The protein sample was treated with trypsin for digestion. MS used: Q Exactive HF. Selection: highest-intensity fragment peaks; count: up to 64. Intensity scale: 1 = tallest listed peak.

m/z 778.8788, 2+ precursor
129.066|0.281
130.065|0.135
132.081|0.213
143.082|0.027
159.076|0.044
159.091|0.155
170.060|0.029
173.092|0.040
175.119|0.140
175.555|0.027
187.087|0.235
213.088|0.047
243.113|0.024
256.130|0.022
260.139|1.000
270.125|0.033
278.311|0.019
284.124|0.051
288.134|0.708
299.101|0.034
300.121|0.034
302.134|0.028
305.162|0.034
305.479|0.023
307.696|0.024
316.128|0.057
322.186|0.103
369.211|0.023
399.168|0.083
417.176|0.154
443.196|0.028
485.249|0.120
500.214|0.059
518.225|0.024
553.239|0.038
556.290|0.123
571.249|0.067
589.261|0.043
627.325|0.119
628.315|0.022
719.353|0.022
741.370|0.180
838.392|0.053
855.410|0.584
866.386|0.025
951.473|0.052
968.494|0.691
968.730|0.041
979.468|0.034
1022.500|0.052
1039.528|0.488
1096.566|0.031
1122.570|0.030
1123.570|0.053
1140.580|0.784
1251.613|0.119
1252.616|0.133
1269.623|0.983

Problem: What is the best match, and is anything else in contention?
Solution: TWETAINNAAYFR - 99%

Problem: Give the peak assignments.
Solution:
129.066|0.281 [?]
130.065|0.135 [?]
132.081|0.213 [?]
143.082|0.027 [AA internal]
159.076|0.044 [?]
159.091|0.155 [Imm-W]
170.060|0.029 [?]
173.092|0.040 [TA internal]
175.119|0.140 [y1]
175.555|0.027 [?]
187.087|0.235 [?]
213.088|0.047 [?]
243.113|0.024 [?]
256.130|0.022 [?]
260.139|1.000 [a2]
270.125|0.033 [b2-H2O]
278.311|0.019 [?]
284.124|0.051 [ETA-H2O internal]
288.134|0.708 [b2]
299.101|0.034 [?]
300.121|0.034 [?]
302.134|0.028 [ETA internal]
305.162|0.034 [y2-NH3]
305.479|0.023 [?]
307.696|0.024 [?]
316.128|0.057 [WE internal]
322.186|0.103 [y2]
369.211|0.023 [?]
399.168|0.083 [b3-H2O]
417.176|0.154 [b3]
443.196|0.028 [?]
485.249|0.120 [y3]
500.214|0.059 [b4-H2O]
518.225|0.024 [b4]
553.239|0.038 [?]
556.290|0.123 [y4]
571.249|0.067 [b5-H2O]
589.261|0.043 [b5]
627.325|0.119 [y5]
628.315|0.022 [?]
719.353|0.022 [y12-H2O(2+)]
741.370|0.180 [y6]
838.392|0.053 [y7-NH3]
855.410|0.584 [y7]
866.386|0.025 [?]
951.473|0.052 [y8-NH3]
968.494|0.691 [y8]
968.730|0.041 [?]
979.468|0.034 [?]
1022.500|0.052 [y9-NH3]
1039.528|0.488 [y9]
1096.566|0.031 [?]
1122.570|0.030 [y10-H2O]
1123.570|0.053 [?]
1140.580|0.784 [y10]
1251.613|0.119 [y11-H2O]
1252.616|0.133 [y11-H2O iso1]
1269.623|0.983 [y11]

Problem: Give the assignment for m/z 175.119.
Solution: m/z 175.119 corresponds to y1, i.e. the last residue (R), charge 1+.

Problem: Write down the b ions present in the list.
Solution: b2, b3, b4 and b5.

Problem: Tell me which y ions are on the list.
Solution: y1, y2, y3, y4, y5, y6, y7, y8, y9, y10 and y11.

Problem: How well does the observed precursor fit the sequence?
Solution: The calculated m/z is 778.8782, so the error is +0.7 ppm.